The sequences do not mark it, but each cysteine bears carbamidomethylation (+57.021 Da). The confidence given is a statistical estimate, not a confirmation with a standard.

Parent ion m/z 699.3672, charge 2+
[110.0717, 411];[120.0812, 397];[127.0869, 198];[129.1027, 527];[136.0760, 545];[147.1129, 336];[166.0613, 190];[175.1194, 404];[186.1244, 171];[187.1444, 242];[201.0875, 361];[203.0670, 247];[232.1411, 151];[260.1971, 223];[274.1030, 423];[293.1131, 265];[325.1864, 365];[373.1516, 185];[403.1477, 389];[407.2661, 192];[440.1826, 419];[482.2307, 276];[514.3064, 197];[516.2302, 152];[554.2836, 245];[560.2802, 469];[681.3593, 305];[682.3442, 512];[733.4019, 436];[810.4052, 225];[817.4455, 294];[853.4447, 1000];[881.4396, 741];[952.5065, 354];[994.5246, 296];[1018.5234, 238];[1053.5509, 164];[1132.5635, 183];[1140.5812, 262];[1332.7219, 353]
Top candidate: SGLSTVWLNAHGR
Estimated probability: 0.99
Modified residues: none; Molecular formula: C61H96N20O18; Cleavages seen: 7 of 12; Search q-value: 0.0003; Observed mass: 1396.720 Da
Labelled peaks: 175.12 (y1); 232.14 (y2); 554.28 (y5); 853.44 (y7); 952.51 (y8); 1053.55 (y9); 1140.58 (y10); 110.07 (Imm-H)

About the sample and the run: Organism: Enterobacter cloacae. Proteolytic enzyme: trypsin. These spectra were measured on Q Exactive Plus. Processing: isotope clusters collapsed and converted to charge 1; other peaks left as measured.